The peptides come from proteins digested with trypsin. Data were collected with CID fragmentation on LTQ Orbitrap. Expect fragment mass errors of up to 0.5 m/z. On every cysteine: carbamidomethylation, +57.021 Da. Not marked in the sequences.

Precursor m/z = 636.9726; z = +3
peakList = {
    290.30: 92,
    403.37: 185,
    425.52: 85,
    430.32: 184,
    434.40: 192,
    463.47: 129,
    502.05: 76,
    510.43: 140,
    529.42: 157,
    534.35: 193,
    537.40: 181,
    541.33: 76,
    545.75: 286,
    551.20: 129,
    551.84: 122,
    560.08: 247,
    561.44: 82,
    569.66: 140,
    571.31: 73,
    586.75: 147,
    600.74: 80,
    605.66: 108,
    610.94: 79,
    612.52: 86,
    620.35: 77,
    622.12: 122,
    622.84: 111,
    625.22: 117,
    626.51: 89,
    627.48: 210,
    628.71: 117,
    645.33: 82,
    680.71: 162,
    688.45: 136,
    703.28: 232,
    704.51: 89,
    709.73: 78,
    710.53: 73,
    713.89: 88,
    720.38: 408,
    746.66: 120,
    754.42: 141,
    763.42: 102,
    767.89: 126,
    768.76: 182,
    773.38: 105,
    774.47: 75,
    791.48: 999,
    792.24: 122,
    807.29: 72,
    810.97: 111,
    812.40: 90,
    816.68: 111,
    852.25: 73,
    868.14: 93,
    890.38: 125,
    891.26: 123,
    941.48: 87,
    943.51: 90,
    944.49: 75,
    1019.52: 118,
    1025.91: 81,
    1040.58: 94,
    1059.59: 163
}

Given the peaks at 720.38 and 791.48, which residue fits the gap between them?
The two peaks differ by 71.10; this matches alanine (A), residue mass 71.04.

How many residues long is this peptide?
A total of 17 residues.

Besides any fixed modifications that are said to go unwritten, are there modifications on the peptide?
Nope.

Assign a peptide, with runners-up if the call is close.
1. VKECSMGNLVADAMLDR (99%)

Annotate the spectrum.
290.30	y2
403.37	y3
510.43	b9^2
534.35	y4
560.08	b10^2
720.38	y6
773.38	y7-H2O
791.48	y7
868.14	b16^2
1019.52	b9

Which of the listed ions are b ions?
b9, b10 and b16.